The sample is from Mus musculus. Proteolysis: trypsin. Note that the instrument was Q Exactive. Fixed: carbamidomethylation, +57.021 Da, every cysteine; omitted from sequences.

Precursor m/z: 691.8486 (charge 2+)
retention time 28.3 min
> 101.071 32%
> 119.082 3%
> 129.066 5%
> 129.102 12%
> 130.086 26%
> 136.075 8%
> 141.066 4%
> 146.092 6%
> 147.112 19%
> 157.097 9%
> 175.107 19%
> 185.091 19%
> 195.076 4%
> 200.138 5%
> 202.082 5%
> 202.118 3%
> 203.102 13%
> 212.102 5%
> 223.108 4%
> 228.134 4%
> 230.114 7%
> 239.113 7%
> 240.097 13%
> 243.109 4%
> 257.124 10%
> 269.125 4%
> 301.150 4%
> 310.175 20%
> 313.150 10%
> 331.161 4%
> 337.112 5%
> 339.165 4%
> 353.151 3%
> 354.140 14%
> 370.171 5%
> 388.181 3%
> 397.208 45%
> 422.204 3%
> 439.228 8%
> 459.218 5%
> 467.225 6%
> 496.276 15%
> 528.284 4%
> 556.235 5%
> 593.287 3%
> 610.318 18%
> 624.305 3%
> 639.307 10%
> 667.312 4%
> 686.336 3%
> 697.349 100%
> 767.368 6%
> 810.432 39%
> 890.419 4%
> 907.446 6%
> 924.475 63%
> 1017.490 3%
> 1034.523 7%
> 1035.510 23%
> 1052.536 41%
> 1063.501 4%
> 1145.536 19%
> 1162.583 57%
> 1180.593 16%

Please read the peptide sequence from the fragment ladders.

From precursor m/z 691.8486 and charge 2+, the neutral mass comes to 1381.683 Da.

The y ladder begins at 19.018 (water plus a proton) and is read from the C-terminus:
y1 147.112: +128.094 = K
y2 310.175: +163.063 = Y
y3 397.208: +87.033 = S
y4 496.276: +99.068 = V
y5 610.318: +114.042 = N
y6 697.349: +87.031 = S
y7 810.432: +113.083 = L/I
y8 924.475: +114.043 = N
y9 1052.536: +128.061 = Q
y10 1180.593: +128.057 = Q
Gap from the last y ion to MH+: 202.10 = a gap that could be A + M, or T + T

b ladder, starting at 1.007 for a proton, read from the N-terminus:
b2 203.102: +202.095 = a gap that could be A + M, or T + T
b3 331.161: +128.059 = Q
b4 459.218: +128.057 = Q

Putting the steps together: [202.095 Da]QQNLSNVSYK. This is not a full sequence. Each L may be isoleucine.

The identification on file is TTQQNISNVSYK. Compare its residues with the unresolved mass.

The gap of 202.095 is TT, calculated 202.095.
Peptide mass: 1381.684 Da (calculated).

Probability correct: 99%
Explained peaks: 101.071 -> immonium Q, 129.102 -> y1-H2O, 130.086 -> y1-NH3, 136.075 -> immonium Y, 147.112 -> y1, 175.107 -> a2, 185.091 -> b2-H2O, 200.138 -> internal NI-CO, 202.082 -> internal SN, 202.118 -> internal TQ-CO, 203.102 -> b2, 212.102 -> internal TQ-H2O, 228.134 -> internal NI, 230.114 -> internal TQ, 243.109 -> internal QN, 257.124 -> internal QQ, 301.150 -> internal SNV, 310.175 -> y2, 313.150 -> b3-H2O, 331.161 -> b3, 388.181 -> internal SNVS, 397.208 -> y3, 459.218 -> b4, 496.276 -> y4, 556.235 -> b5-NH3, 593.287 -> y5-NH3, 610.318 -> y5, 697.349 -> y6, 810.432 -> y7, 907.446 -> y8-NH3, 924.475 -> y8, 1034.523 -> y9-H2O, 1035.510 -> y9-NH3, 1052.536 -> y9, 1162.583 -> y10-H2O, 1180.593 -> y10